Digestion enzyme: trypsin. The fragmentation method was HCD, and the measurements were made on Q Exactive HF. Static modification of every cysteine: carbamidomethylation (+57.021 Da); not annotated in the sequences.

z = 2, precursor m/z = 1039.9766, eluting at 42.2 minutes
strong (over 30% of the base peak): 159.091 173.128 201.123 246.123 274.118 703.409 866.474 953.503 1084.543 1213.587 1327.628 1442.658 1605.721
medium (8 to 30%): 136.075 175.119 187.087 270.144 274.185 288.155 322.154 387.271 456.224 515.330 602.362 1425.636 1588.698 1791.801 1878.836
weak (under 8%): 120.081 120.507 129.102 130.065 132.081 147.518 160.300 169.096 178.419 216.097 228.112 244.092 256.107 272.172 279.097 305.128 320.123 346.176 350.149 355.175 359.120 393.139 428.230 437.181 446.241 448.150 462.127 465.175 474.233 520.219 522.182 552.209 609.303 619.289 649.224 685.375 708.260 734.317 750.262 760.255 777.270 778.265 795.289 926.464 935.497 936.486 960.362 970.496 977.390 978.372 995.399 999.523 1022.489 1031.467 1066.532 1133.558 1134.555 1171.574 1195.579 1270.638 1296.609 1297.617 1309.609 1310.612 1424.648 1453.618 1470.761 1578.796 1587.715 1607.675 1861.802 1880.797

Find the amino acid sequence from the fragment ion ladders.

Precursor m/z 1039.9766 at 2+ works out to 2077.939 Da neutral mass.

The y ions, taken from the C-terminus, build up from water plus a proton (19.018):
y1 175.119: +156.101 = R
y2 274.185: +99.066 = V
y3 387.271: +113.086 = L/I
y4 515.330: +128.059 = Q
y5 602.362: +87.032 = S
y6 703.409: +101.047 = T
y7 866.474: +163.065 = Y
y8 953.503: +87.029 = S
y9 1084.543: +131.040 = M
y10 1213.587: +129.044 = E
y11 1327.628: +114.041 = N
y12 1442.658: +115.030 = D
y13 1605.721: +163.063 = Y
y14 1791.801: +186.080 = W
y15 1878.836: +87.035 = S
Going from the last y ion to the whole peptide (MH+): 200.11 = maybe L/I + S, or T + V; order not shown

The b ladder begins at 1.007 (a proton) and is read from the N-terminus:
b2 201.123: +200.116 = maybe L/I + S, or T + V; order not shown
b3 288.155: +87.032 = S
b4 474.233: +186.078 = W

These steps get as far as {200.116}SWYDNEMSYTSQLVR, leaving the gaps open. L stands for leucine or isoleucine, which have the same mass.

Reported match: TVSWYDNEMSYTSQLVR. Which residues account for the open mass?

TV accounts for the 200.116 gap (calc. 200.116).
Its calculated mass is 2077.942 Da, and the precursor gives 2077.939.

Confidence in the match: 99%
Fragment assignments: y(1) (175.119), y(2) (274.185), y(3) (387.271), y(4) (515.330), y(5) (602.362), y(6) (703.409), y(7) (866.474), y(8) (953.503), y(9) (1084.543), y(10) (1213.587), y(11) (1327.628), y(12) (1442.658), y(13) (1605.721), y(14) (1791.801), y(15) (1878.836), b(2) (201.123), b(3) (288.155), b(4) (474.233), y(8)-H2O (935.497), y(8)-NH3 (936.486), y(9)-H2O (1066.532), y(10)-H2O (1195.579), y(11)-H2O (1309.609), y(11)-NH3 (1310.612), y(12)-H2O (1424.648), y(12)-NH3 (1425.636), y(13)-H2O (1587.715), y(13)-NH3 (1588.698), y(15)-NH3 (1861.802), b(3)-H2O (270.144), b(4)-H2O (456.224), b(5)-H2O (619.289), b(6)-H2O (734.317), b(8)-H2O (977.390), a(2) (173.128), a(4) (446.241), prec-NH3++ (1031.467), internal SQ (216.097), internal NE (244.092), internal SW-CO (246.123), internal SW-H2O (256.107), internal SW (274.118), internal YD (279.097), internal WY-CO (322.154), internal WY (350.149), internal DNE (359.120), internal YDN (393.139), internal SWY (437.181), internal WYD (465.175), internal YDNE (522.182), internal SWYD (552.209), imm. Y (136.075), imm. W (159.091)